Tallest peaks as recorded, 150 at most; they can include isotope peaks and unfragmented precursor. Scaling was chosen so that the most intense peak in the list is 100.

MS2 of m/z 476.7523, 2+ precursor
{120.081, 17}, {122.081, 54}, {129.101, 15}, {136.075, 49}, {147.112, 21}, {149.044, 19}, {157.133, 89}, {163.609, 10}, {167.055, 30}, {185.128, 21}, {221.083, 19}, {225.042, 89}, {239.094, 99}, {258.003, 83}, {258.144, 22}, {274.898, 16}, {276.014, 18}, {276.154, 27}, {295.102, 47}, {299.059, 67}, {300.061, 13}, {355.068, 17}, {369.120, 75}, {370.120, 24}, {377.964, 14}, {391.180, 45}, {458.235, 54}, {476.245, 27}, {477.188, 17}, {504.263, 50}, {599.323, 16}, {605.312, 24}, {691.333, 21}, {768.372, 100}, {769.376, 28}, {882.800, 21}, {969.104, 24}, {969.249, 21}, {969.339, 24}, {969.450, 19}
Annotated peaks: y1 147.112 | y2 276.154 | y3 391.180 | y4 504.263 | y5 605.312 | y6 768.372 | b2 185.128 | y1-H2O 129.101 | y2-H2O 258.144 | a2 157.133 | immonium Y 136.075 | y6 isotope 769.376
Peptide call: ALYTIDEK - very high, 99%
Modifications: none | Calculated mass: 951.4913 Da | Precursor mass error: -1.3 ppm | Matched intensity: 34% | Organism: Spironucleus salmonicida | Order taken from the database: A1-L2

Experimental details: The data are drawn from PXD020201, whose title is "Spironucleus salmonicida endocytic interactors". The sample comes from Spironucleus salmonicida. Conditions of this sample: extract: native anti-HA co-immunoprecipitation eluate. Peptides were generated by digestion with trypsin. Mass spectrometer: Orbitrap Fusion Lumos.